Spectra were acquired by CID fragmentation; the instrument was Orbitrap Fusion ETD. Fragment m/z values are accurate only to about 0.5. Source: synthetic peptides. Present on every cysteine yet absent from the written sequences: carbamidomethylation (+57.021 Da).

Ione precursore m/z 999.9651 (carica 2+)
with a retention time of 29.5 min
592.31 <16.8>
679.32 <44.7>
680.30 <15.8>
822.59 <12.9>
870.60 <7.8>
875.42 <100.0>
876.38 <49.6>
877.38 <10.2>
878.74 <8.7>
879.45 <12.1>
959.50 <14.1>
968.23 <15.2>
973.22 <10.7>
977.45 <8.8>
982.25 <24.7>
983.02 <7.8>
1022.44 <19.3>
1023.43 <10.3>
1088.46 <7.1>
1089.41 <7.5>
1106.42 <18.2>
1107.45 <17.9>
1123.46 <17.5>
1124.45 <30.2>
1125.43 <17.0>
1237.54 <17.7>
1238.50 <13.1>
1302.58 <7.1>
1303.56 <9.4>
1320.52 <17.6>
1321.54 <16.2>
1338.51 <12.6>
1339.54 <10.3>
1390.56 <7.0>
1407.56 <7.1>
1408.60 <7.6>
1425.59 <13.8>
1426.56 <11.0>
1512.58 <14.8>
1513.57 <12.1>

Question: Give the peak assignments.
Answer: 592.31 y5 | 679.32 y6 | 875.42 y8 | 1022.44 y9 | 1123.46 y10 | 1237.54 y11 | 1338.51 y12 | 1425.59 y13 | 1512.58 y14 | 822.59 y15++ | 977.45 b9 | 1124.45 b10 | 1408.60 y13-NH3 | 959.50 b9-H2O | 1302.58 b12-H2O | 1303.56 b12-NH3 | 1390.56 b13-NH3 | 1106.42 b10-H2O or y10-NH3 | 1320.52 b12 or y12-H2O | 680.30 y6 isotope | 1023.43 y9 isotope | 1125.43 b10 isotope | 1238.50 y11 isotope | 1339.54 y12 isotope | 1426.56 y13 isotope | 1513.57 y14 isotope

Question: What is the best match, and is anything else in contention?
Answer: IEIMSSTNTM[Oxidation]PVSSCTPK
Posterior probability: 99%

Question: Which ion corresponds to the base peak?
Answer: Ion: y8. m/z: 875.42. Corresponds to the last 8 residues (PVSSCTPK), charge 1+.